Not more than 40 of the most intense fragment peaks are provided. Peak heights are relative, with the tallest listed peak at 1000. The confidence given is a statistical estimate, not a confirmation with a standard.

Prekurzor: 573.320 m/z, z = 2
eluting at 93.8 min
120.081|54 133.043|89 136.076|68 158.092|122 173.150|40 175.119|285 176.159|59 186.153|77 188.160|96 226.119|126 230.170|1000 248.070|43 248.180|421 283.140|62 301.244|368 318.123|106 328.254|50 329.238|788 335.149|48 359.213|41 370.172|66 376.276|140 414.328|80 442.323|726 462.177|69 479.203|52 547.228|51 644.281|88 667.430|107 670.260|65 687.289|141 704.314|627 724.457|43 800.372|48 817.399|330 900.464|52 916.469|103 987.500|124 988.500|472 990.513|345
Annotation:
ion	m/z
y_1	175.119
y_2	335.149
y_4	479.203
y_6	704.314
y_7	817.399
b_1	329.238
b_2	442.323
b_4	667.430
b_5	724.457
y_1-NH3	158.092
y_2-NH3	318.123
y_4-NH3	462.177
y_6-NH3	687.289
y_7-NH3	800.372
a_1	301.244
a_2	414.328
internal-PQ	226.119
internal-SC(+57.02)	248.070
internal-PQG	283.140
internal-PQGS	370.172
Imm-C(cam)	133.043
tag ion	230.170
Peptide matches:
1. (+229.16)-VIPQGSC(+57.02)R | confident
Matched intensity: 69%; Bond coverage: 6 of 7; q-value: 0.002; Protein match: Cartilage intermediate layer protein 1 (CILP, O75339); Position in protein: 1027-1034; Protein's organism: Homo sapiens

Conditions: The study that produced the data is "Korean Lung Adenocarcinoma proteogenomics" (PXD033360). Sample organism: Homo sapiens. Sample conditions: material: lung tissue; clinical group: never-smoker lung adenocarcinoma without EGFR or ALK alteration; extract: tryptic peptides, high-pH reversed-phase fraction, global proteome; fraction: 1. Proteins were digested with trypsin. Mass spectrometer: Q Exactive. Fragmentation method: HCD.